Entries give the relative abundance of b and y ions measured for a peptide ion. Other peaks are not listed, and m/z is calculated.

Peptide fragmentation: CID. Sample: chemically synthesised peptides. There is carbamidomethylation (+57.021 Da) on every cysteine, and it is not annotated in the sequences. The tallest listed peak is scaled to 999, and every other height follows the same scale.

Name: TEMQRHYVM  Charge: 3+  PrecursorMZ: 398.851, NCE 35
150.058[120] y1
231.098[110] b2
249.127[20] y2
362.138[10] b3
392.182[80] b6²⁺
417.208[20] y6²⁺
473.714[290] b7²⁺
482.728[999] y7²⁺
523.248[470] b8²⁺
547.250[200] y8²⁺

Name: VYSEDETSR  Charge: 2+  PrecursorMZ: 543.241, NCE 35
262.151[20] y2
263.139[230] b2
350.171[40] b3
363.199[40] y3
479.214[20] b4
492.241[50] y4
493.707[90] y8²⁺
594.241[20] b5
607.268[90] y5
736.311[80] y6
823.343[999] y7
824.331[300] b7
986.406[50] y8

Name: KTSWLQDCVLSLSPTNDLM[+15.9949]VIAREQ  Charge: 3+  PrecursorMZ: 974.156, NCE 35
276.119[10] y2
432.220[400] y3
488.268[70] y8²⁺
503.261[729] b4
545.782[10] y9²⁺
602.803[20] y10²⁺
616.341[639] y5
653.327[20] y11²⁺
659.827[60] b11²⁺
701.853[999] y12²⁺
715.410[320] y6
716.369[230] b12²⁺
744.404[70] b6
745.369[569] y13²⁺
759.885[360] b13²⁺
801.911[120] y14²⁺
808.411[20] b14²⁺
845.427[300] y15²⁺
858.935[50] b15²⁺
859.431[150] b7
862.445[260] y7
901.969[250] y16²⁺
915.956[50] b16²⁺
951.504[40] y17²⁺
1019.461[30] b8
1030.012[60] b18²⁺
1031.519[80] y18²⁺
1089.032[60] y19²⁺
1090.556[170] y9
1103.530[200] b19²⁺
1118.530[180] b9
1153.062[320] y20²⁺
1204.599[130] y10
1209.606[589] y21²⁺
1231.614[370] b10
1245.124[500] b22²⁺
1302.643[40] y22²⁺
1305.647[60] y11
1318.646[110] b11
1323.175[919] b23²⁺
1346.159[30] y23²⁺
1387.696[679] b24²⁺
1396.683[10] y24²⁺
1402.699[759] y12
1431.730[350] b12
1489.732[410] y13
1518.762[440] b13
1602.816[20] y14
1689.848[60] y15
1716.863[10] b15